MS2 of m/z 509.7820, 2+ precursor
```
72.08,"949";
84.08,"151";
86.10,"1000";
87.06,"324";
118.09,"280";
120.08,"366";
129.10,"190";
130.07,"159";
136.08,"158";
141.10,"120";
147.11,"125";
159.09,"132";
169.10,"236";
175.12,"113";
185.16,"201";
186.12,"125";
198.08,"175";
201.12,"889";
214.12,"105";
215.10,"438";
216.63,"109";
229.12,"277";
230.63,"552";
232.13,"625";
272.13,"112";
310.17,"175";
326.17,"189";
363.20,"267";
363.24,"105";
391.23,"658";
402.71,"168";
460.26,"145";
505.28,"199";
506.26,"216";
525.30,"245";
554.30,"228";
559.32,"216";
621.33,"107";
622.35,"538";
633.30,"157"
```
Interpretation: DLPAPPPVNV
Reliability: near certain, 99%
Modifications: none
Monoisotopic mass: 1017.5495 Da
Mass error: -0.0 ppm
Intensity explained: 64%
Bonds covered: 6 of 9
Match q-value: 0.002
Organism: Nasonia vitripennis
Neutral mass: 1017.549 Da
Specificity: one end was not made by the enzyme
Fragment ions:
immonium V	72.08
immonium L/I	86.10
immonium N	87.06
y1	118.09
internal PA-28	141.10
internal PA	169.10
a2	201.12
y2-18	214.12
y2-17	215.10
b2	229.12
y2	232.13
b3	326.17
internal PPPV	391.23
internal PAPPP	460.26
internal PPPVN	505.28
y5	525.30
internal PAPPPV	559.32
y6	622.35

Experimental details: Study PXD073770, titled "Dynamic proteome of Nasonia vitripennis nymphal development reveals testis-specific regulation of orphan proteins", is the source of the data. Sample organism: Nasonia vitripennis. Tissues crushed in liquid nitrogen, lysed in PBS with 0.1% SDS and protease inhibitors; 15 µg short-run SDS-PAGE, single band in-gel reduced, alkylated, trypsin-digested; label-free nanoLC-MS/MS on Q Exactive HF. The protein sample was treated with trypsin for digestion. Note that the instrument was Q Exactive HF.